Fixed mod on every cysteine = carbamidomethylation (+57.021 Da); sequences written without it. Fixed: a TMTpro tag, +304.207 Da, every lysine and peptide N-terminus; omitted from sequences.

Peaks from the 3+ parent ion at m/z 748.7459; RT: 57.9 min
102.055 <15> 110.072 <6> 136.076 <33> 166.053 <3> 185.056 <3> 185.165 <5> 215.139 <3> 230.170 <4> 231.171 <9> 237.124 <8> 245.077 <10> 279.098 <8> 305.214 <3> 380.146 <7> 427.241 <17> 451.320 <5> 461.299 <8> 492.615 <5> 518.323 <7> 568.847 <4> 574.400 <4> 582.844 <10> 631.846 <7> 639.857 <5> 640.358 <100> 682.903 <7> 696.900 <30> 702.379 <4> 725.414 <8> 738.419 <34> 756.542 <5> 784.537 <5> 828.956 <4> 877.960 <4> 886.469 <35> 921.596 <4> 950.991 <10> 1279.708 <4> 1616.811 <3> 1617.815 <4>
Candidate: RIPIHNEDITYDELVL [firm]
Formula: C95[13C]7H163N23[15N]2O31
Calculated monoisotopic mass: 2243.2122 Da
Share of listed intensity explained: 81%
Cleavages seen: 11 of 15
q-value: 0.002
Protein: Protein TFG (TFG, Q92734)
Residues: 23-38
Neutral mass: 2243.216 Da
Peptide ends: one end was not made by the enzyme
What each peak is:
231.171 → y2 +VL
574.400 → b2 +RI
784.537 → b4 +PI
921.596 → b5 +H
461.299 → b5++
518.323 → b6++ +N
582.844 → b7++ +E
1279.708 → b8 +D
640.358 → b8++
696.900 → b9++ +I
828.956 → b11++ +TY
886.469 → b12++ +D
950.991 → b13++ +E
631.846 → b8-NH3++
738.419 → b10-H2O++
877.960 → b12-NH3++
756.542 → a4
215.139 → internal IT
245.077 → internal ED
279.098 → internal YD
380.146 → internal TYD
102.055 → imm. E
110.072 → imm. H
136.076 → imm. Y
305.214 → intact tag

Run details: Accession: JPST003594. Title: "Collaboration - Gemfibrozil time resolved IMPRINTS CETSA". The specimen is from Homo sapiens. Proteins were digested with trypsin. Spectra were recorded on Q Exactive using HCD fragmentation.